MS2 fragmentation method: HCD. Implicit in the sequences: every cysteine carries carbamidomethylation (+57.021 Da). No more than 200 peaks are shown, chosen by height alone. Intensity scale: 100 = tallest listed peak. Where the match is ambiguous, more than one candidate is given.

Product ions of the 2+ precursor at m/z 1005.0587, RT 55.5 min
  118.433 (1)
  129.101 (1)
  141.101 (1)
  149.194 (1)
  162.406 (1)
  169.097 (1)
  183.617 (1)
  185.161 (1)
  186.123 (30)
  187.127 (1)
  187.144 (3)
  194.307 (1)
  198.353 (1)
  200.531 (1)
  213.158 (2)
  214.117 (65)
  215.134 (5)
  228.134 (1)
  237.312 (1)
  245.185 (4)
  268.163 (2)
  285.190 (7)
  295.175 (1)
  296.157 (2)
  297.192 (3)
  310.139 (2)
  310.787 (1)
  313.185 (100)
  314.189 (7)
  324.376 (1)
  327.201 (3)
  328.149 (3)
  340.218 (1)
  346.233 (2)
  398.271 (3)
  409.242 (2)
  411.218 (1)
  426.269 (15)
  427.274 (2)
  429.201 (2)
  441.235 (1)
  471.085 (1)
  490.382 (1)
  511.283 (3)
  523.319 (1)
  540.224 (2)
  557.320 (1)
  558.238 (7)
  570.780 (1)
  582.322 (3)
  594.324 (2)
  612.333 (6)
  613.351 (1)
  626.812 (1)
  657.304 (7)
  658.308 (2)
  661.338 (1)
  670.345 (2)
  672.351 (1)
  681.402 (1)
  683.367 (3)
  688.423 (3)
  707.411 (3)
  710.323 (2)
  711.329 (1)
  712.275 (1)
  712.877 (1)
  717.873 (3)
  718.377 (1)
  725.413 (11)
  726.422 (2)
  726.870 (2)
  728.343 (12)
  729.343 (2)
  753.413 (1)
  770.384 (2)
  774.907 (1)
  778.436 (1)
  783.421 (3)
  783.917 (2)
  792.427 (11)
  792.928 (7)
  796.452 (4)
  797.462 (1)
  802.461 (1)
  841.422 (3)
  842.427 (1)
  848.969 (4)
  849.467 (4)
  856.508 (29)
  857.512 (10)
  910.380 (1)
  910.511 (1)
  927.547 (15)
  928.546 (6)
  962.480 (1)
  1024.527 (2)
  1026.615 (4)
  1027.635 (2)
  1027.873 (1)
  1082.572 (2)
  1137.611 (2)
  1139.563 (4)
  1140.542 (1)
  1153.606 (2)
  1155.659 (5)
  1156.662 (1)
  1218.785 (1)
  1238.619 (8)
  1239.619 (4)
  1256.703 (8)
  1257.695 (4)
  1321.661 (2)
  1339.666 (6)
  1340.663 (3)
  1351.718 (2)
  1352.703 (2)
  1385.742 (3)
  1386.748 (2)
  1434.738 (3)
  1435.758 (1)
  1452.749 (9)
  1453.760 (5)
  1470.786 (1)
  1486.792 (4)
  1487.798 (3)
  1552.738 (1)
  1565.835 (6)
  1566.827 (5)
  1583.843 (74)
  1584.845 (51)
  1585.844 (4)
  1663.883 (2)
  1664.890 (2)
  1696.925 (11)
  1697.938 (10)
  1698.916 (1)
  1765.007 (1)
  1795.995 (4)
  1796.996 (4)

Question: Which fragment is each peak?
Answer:
141.10 int(AP-CO)
169.10 int(AP)
186.12 a2
187.13 a2 iso1
213.16 int(VL)
214.12 b2
245.19 y2
268.16 int(VAP)
285.19 a3
295.18 b3-H2O
296.16 b3-NH3
297.19 int(PAK)
310.14 int(PTE-H2O)
313.19 b3
314.19 b3 iso1
328.15 int(PTE)
346.23 y3
409.24 b4-NH3
426.27 b4
427.27 b4 iso1
441.24 int(LPTE)
511.28 int(PAKDV)
523.32 b5
558.24 int(PTETE)
612.33 int(PAKDVT)
657.30 int(PTETEV)
658.31 int(PTETEV) iso1
688.42 y6
725.41 a7
726.42 a7 iso1
753.41 b7
783.42 y15-H2O²⁺
783.92 y15-H2O²⁺ iso1
792.43 y15²⁺
792.93 y15²⁺ iso1
848.97 y16²⁺
849.47 y16²⁺ iso1
856.51 y8
857.51 y8 iso1
927.55 y9
928.55 y9 iso1
1026.62 y10
1082.57 b10
1153.61 b11
1155.66 y11
1156.66 y11 iso1
1256.70 y12
1257.70 y12 iso1
1385.74 y13
1386.75 y13 iso1
1486.79 y14
1487.80 y14 iso1
1565.84 y15-H2O
1566.83 y15-H2O iso1
1583.84 y15
1584.85 y15 iso1
1585.84 y15 iso2
1663.88 b16
1664.89 b16 iso1
1696.93 y16
1697.94 y16 iso1
1796.00 y17
1797.00 y17 iso1

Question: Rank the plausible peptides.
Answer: NVVLPTETEVAPAKDVTLL
Certainty: 0.99
Also possible: none close

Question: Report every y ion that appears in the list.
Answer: y2, y3, y6, y8, y9, y10, y11, y12, y13, y14, y15, y16 and y17.